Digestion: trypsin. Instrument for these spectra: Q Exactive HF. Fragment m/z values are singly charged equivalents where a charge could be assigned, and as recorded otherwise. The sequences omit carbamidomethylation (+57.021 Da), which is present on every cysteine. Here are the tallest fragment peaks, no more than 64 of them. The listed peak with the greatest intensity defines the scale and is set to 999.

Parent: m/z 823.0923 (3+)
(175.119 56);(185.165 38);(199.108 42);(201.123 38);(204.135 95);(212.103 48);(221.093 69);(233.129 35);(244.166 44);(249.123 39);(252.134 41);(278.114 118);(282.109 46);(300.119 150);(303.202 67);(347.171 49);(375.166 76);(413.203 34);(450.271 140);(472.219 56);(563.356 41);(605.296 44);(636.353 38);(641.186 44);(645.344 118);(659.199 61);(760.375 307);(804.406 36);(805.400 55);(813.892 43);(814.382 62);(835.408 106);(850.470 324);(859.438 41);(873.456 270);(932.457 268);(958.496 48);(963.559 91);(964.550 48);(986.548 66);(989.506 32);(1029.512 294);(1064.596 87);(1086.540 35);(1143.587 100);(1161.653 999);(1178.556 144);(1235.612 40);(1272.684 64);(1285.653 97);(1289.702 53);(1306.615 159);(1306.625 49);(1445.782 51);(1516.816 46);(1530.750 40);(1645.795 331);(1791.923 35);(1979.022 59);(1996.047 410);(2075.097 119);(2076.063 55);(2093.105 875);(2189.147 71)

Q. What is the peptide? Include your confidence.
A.
#1 YGGPPPGSTHAGVQPTIGTEIFVGK (0.99)

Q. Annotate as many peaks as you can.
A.
m/z 204.135: y2
m/z 303.202: y3
m/z 450.271: y4
m/z 563.356: y5
m/z 850.470: y8
m/z 963.559: y9
m/z 1064.596: y10
m/z 1161.653: y11
m/z 1289.702: y12
m/z 1445.782: y14
m/z 1516.816: y15
m/z 1996.047: y20
m/z 2093.105: y21
m/z 221.093: b2
m/z 278.114: b3
m/z 375.166: b4
m/z 472.219: b5
m/z 814.382: b9
m/z 1178.556: b13
m/z 1306.615: b14
m/z 1272.684: y12-NH3
m/z 636.353: y12-H2O²⁺
m/z 1979.022: y20-NH3
m/z 989.506: y20-H2O²⁺
m/z 2075.097: y21-H2O
m/z 2076.063: y21-NH3
m/z 1143.587: y24-H2O²⁺
m/z 347.171: a4
m/z 199.108: PT internal
m/z 212.103: GGP internal
m/z 252.134: GPP internal

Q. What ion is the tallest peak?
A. That's y11 at m/z 1161.653, in other words the last 11 residues (PTIGTEIFVGK), charge 1+.

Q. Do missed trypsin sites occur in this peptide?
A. None were missed.